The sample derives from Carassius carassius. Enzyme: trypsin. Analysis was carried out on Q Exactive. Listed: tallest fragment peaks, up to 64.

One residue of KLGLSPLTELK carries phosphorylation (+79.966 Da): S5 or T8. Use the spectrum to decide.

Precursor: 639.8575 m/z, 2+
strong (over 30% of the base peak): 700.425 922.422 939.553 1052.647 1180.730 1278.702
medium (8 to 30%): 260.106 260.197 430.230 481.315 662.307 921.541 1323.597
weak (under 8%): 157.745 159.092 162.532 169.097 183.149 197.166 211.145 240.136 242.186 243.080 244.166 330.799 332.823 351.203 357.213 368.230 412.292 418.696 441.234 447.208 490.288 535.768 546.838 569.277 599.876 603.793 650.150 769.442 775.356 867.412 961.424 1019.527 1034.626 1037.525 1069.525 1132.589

What is seen for y4 at 490.288 and y6 at 700.425 fits S5 and does not fit T8. Result: site S5, KLGLS(+79.97)PLTELK.

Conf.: very high
Annotated peaks: 242.186 -> b2, 260.197 -> y2, 412.292 -> b4, 441.234 -> PLTE internal, 481.315 -> b5-H3PO4, 490.288 -> y4, 700.425 -> y6, 769.442 -> y7-H3PO4, 867.412 -> y7, 921.541 -> b9-H3PO4, 939.553 -> y9-H3PO4, 1019.527 -> b9, 1034.626 -> b10-H3PO4, 1037.525 -> y9, 1052.647 -> y10-H3PO4, 1132.589 -> b10, 1278.702 -> precursor